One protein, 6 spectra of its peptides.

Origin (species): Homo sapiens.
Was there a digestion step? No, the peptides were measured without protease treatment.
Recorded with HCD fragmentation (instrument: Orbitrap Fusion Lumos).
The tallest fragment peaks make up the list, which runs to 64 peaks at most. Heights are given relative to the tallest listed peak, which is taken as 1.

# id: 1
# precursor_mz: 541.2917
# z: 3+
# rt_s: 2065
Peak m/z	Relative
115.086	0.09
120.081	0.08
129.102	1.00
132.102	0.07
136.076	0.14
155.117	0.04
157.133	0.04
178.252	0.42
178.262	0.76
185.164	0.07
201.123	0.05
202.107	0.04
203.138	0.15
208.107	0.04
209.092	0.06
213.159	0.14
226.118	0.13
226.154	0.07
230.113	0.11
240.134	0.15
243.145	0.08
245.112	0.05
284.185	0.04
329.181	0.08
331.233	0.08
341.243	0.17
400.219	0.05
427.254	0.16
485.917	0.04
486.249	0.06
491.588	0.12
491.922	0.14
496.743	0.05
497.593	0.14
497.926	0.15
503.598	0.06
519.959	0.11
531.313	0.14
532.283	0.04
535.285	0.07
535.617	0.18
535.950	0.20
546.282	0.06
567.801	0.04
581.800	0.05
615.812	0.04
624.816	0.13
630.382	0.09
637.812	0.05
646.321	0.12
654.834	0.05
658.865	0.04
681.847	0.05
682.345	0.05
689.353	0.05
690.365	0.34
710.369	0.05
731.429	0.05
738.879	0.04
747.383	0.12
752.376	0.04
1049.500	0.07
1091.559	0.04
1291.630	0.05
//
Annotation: 120.081 immonium F, 132.102 y1, 203.138 y2, 226.118 b2-NH3, 243.145 b2, 329.181 internal AEK, 331.233 y3, 400.219 internal AEKA, 496.743 b8++, 519.959 precursor-CH4SO+++, 531.313 y5, 535.285 precursor-H2O+++, 535.617 precursor-NH3+++, 535.950 precursor-NH3+++ M+1, 546.282 b9++, 581.800 b10++, 630.382 y6, 637.812 b11-NH3++, 646.321 b11++, 681.847 y12-NH3++, 682.345 y12-NH3++ M+1, 690.365 y12++, 710.369 b12++, 731.429 y7, 738.879 y13-NH3++, 747.383 y13++, 1091.559 b9, 1291.630 b11
Proposed peptide: KNPKFM(+15.99)ETVAEKAL (0.99)

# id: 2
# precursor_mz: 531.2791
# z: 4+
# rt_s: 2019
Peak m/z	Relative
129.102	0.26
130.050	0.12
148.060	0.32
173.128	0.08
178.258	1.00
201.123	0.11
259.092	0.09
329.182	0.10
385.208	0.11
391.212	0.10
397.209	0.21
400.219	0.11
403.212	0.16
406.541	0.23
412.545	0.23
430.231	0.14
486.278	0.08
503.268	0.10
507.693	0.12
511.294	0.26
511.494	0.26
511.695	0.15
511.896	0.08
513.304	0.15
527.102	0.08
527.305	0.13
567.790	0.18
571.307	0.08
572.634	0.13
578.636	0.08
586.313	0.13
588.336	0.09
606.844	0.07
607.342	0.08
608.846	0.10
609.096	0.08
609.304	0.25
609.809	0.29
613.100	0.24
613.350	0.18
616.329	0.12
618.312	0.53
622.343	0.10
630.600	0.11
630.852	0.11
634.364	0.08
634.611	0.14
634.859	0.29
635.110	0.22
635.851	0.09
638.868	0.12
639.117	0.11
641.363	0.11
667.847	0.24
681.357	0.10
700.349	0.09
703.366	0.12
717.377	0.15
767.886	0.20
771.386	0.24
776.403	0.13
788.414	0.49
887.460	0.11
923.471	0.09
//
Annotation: 130.050 y1-H2O, 148.060 y1, 259.092 y2-NH3, 329.182 internal AEK, 400.219 internal AEKA, 412.545 b10+++, 486.278 b4, 503.268 b8++, 567.790 b9++, 571.307 y5-NH3, 578.636 b15+++, 588.336 y5, 609.304 b10-H2O++, 609.809 b10-H2O++ M+1, 616.329 b16+++, 618.312 b10++, 667.847 b11++, 700.349 y6-NH3, 703.366 b12++, 717.377 y6, 767.886 b13++, 771.386 y7-NH3, 788.414 y7
Proposed peptide: SRKNPKFM(+15.99)ETVAEKALQE (0.99)

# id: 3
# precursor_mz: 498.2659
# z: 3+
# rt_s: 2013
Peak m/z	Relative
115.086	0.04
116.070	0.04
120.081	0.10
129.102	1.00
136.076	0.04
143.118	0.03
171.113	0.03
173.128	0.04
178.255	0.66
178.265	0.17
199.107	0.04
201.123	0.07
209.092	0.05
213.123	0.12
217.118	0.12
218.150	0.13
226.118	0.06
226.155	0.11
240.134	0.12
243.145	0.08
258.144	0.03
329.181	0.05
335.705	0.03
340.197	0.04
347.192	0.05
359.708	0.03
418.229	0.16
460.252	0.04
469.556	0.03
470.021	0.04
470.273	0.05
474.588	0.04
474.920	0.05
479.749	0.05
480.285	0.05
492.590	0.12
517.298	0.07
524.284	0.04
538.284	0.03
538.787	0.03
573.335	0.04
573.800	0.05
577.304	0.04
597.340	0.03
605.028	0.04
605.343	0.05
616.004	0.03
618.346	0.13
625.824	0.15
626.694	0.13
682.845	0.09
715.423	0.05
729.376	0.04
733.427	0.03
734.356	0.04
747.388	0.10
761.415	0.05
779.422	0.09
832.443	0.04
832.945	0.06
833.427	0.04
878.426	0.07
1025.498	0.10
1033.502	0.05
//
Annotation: 120.081 immonium F, 201.123 y2-NH3, 218.150 y2, 226.118 b2-NH3, 243.145 b2, 329.181 y3-H2O, 340.197 b3, 347.192 y3, 418.229 y4, 492.590 precursor-NH3+++, 517.298 y5, 538.284 b9++, 538.787 b9++ M+1, 573.800 b10++, 577.304 y10++, 618.346 y6, 625.824 y11++, 682.845 y12++, 729.376 b6-NH3, 734.356 internal PKFMET, 747.388 y7, 878.426 y8, 1025.498 y9
Proposed peptide: KNPKFMETVAEKA (0.99)

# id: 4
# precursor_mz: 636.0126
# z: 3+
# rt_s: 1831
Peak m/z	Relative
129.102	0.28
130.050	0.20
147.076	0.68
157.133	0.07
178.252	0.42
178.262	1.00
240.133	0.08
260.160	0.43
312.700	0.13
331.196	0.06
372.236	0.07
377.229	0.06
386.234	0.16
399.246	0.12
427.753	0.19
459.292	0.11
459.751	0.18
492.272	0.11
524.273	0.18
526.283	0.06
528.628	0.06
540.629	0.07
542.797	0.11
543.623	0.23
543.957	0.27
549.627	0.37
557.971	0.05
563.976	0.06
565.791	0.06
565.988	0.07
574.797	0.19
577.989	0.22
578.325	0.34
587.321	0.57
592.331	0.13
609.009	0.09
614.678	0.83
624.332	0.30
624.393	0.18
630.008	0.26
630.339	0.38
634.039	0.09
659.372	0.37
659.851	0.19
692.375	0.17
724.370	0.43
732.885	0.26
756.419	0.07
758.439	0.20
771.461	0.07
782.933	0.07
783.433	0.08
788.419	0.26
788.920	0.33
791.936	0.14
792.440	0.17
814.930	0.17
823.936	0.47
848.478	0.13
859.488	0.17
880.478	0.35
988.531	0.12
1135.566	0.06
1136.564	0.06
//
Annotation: 130.050 y1-NH3, 147.076 y1, 260.160 y2, 312.700 b5++, 331.196 y3, 377.229 b6-H2O++, 386.234 b6++, 399.246 b3, 459.292 y4, 459.751 b7++, 524.273 b8++, 565.791 b9-H2O++, 574.797 b9++, 614.678 precursor-CH4SO+++, 624.332 b10++, 624.393 b5, 630.008 precursor-H2O+++, 630.339 precursor-NH3+++, 659.372 y6, 659.851 b11++, 724.370 b12++, 758.439 y7, 771.461 b6, 788.419 b13++, 788.920 b13++ M+1, 814.930 b14-H2O++, 823.936 b14++, 859.488 y8, 880.478 b15++, 988.531 y9, 1135.566 y10, 1136.564 y10 M+1
Proposed peptide: RKNPKFM(+15.99)ETVAEKALQ (0.99)

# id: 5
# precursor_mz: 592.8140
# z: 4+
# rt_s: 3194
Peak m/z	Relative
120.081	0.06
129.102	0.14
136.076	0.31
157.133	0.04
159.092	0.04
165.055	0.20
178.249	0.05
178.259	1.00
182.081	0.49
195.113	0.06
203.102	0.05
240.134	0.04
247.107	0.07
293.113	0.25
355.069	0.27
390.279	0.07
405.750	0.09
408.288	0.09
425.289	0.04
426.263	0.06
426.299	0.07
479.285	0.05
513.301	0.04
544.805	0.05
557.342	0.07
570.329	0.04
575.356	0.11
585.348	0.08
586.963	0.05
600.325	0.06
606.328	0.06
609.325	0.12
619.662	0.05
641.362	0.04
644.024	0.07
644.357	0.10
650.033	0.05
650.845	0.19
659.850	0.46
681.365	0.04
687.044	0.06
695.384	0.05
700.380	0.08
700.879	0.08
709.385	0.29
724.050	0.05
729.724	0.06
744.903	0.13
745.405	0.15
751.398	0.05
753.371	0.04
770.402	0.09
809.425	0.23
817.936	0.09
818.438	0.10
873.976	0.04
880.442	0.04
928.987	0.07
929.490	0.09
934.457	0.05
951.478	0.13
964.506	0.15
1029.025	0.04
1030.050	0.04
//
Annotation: 120.081 immonium F, 136.076 immonium Y, 182.081 y1, 293.113 y2-H2O, 405.750 b7++, 479.285 b8++, 544.805 b9++, 585.348 b5, 600.325 b10-H2O++, 606.328 b16+++, 609.325 b10++, 644.024 b17+++, 644.357 b17+++ M+1, 650.845 b11-H2O++, 659.850 b11++, 700.380 b12-H2O++, 700.879 b12-H2O++ M+1, 709.385 b12++, 729.724 b19+++, 744.903 b13++, 745.405 b13++ M+1, 751.398 y6, 809.425 b14++, 880.442 y7, 934.457 y8-NH3, 951.478 y8
Proposed peptide: VSRKNPKFMETVAEKALQEY (0.99)

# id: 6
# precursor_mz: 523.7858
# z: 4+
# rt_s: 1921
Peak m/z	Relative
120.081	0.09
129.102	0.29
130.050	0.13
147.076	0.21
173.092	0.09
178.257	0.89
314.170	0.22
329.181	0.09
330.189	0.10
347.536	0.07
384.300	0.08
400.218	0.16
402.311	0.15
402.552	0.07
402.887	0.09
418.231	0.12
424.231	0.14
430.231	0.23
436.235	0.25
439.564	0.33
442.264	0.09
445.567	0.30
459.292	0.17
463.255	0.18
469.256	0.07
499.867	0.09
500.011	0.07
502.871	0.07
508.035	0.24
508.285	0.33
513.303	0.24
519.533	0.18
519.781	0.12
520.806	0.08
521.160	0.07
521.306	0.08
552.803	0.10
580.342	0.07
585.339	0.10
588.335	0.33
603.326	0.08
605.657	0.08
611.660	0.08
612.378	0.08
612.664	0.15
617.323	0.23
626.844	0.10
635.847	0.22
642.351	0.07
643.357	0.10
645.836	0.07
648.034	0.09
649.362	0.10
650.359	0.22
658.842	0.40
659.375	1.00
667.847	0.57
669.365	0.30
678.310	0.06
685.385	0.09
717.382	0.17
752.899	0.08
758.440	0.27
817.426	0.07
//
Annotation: 120.081 immonium F, 130.050 y1-NH3, 147.076 y1, 314.170 y3-NH3, 329.181 internal AEK, 330.189 y6++, 400.218 internal AEKA, 442.264 y4-NH3, 445.567 b11+++, 459.292 y4, 519.533 precursor-NH3++++, 519.781 precursor-NH3++++ M+1, 552.803 b9++, 588.335 y5, 611.660 b16+++, 617.323 b10++, 642.351 y6-NH3, 658.842 b11-H2O++, 659.375 y6, 667.847 b11++, 717.382 b12++, 752.899 b13++, 758.440 y7, 817.426 b14++
Proposed peptide: VSRKNPKFM(+15.99)ETVAEKALQ (0.99)

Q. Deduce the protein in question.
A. Clusterin (CLU, P10909).

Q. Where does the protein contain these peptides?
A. VSRKNPKFMETVAEKALQ (423-440), VSRKNPKFMETVAEKALQEY (423-442), SRKNPKFMETVAEKALQE (424-441), RKNPKFMETVAEKALQ (425-440), KNPKFMETVAEKA (426-438), KNPKFMETVAEKAL (426-439).

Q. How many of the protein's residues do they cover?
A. Together they cover 20 out of 449 residues (4%).